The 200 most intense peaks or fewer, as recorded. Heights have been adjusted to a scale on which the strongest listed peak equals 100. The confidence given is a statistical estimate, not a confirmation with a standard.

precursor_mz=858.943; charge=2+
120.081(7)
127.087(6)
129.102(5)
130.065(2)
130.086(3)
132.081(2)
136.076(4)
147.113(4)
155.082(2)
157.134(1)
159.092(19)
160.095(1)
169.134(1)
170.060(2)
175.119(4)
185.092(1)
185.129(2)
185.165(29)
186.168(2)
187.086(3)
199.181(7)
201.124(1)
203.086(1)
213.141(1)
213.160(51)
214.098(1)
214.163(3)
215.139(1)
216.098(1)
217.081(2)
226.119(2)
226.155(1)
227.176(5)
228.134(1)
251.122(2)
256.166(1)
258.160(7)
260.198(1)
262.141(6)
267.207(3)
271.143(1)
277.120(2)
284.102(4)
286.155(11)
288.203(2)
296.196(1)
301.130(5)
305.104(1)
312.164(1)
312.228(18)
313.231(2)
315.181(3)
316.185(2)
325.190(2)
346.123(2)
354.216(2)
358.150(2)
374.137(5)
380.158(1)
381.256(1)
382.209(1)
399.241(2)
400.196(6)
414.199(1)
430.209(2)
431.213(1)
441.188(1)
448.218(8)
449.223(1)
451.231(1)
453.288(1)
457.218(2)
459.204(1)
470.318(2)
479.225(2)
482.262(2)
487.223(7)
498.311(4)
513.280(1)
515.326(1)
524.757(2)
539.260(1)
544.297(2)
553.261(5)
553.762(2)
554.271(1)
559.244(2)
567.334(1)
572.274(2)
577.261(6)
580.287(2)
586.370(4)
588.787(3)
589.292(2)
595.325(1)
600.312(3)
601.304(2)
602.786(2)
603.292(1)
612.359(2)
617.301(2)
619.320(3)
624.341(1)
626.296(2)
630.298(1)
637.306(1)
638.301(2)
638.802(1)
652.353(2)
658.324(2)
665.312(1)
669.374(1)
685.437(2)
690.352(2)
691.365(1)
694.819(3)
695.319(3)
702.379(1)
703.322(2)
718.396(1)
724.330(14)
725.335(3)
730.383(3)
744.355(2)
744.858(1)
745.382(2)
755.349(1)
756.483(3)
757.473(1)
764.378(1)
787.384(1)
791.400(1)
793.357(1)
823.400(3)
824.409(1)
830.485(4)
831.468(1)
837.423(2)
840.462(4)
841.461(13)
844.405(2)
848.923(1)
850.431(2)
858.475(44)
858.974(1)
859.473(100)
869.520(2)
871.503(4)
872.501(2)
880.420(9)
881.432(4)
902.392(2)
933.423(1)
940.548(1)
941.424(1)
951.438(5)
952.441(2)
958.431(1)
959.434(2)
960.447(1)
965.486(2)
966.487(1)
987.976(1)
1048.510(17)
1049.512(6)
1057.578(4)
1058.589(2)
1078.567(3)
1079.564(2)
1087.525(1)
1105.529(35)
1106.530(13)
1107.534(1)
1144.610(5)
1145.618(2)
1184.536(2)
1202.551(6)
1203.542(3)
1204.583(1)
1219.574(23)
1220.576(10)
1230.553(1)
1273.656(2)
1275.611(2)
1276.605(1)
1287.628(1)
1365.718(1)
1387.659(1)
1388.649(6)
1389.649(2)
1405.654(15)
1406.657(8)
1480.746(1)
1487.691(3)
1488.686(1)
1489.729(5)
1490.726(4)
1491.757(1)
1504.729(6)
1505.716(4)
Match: VIVWNGPAGVFEWDK
Confidence in the match: 99%
Formula: C83H117N19O21
Calculated mass: 1715.8671 Da
Cleavages seen: 12 of 14
Protein: Phosphoglycerate kinase (PSYICH_LOCUS6511, A0A9P0CTV7)
Location: 331-345
Precursor neutral mass: 1715.871 Da
Order taken from the database: V1-I2, P7-A8
Peak assignments:
imm(F)	120.081
int. GP-CO	127.087
y(1)-H2O	129.102
y(1)-NH3	130.086
y(1)	147.113
int. GP	155.082
imm(W)	159.092
imm(W) iso1	160.095
a(2)	185.165
a(2) iso1	186.168
b(2)	213.160
b(2) iso1	214.163
int. GPA	226.119
int. AGV	228.134
int. VW-CO	258.160
y(2)	262.141
int. FE	277.120
int. VW	286.155
int. WN	301.130
b(3)	312.228
b(3) iso1	313.231
int. PAGV	325.190
int. WNG	358.150
int. IVW	399.241
int. VWN	400.196
y(3)-H2O	430.209
y(3)-H2O iso1	431.213
y(3)	448.218
y(3) iso1	449.223
int. VWNG	457.218
b(4)	498.311
int. IVWN	513.280
y(9) 2+	524.757
y(4)-H2O	559.244
y(4)	577.261
b(5)-NH3	595.325
b(6)-NH3	652.353
b(6)	669.374
y(12)-NH3 2+	694.819
y(12)-NH3 2+ iso1	695.319
y(12) 2+	703.322
y(5)	724.330
y(5) iso1	725.335
y(13)-NH3 2+	744.355
y(13)-NH3 2+ iso1	744.858
y(6)	823.400
y(6) iso1	824.409
p-NH3 2+	850.431
y(7)	880.420
y(9)	1048.510
y(9) iso1	1049.512
y(10)-H2O	1087.525
y(10)	1105.529
y(10) iso1	1106.530
y(10) iso2	1107.534
y(11)-NH3	1202.551
y(11)	1219.574
y(11) iso1	1220.576
y(12)-H2O	1387.659
y(12)	1405.654
y(12) iso1	1406.657
y(13)-NH3	1487.691
y(13)-NH3 iso1	1488.686
y(13)	1504.729

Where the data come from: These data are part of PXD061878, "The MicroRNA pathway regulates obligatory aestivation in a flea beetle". organism=Psylliodes chrysocephalus. Conditions of this sample: material: whole body, adult females (pool of 4). Protease used: trypsin. Spectra were recorded on Q Exactive using HCD fragmentation.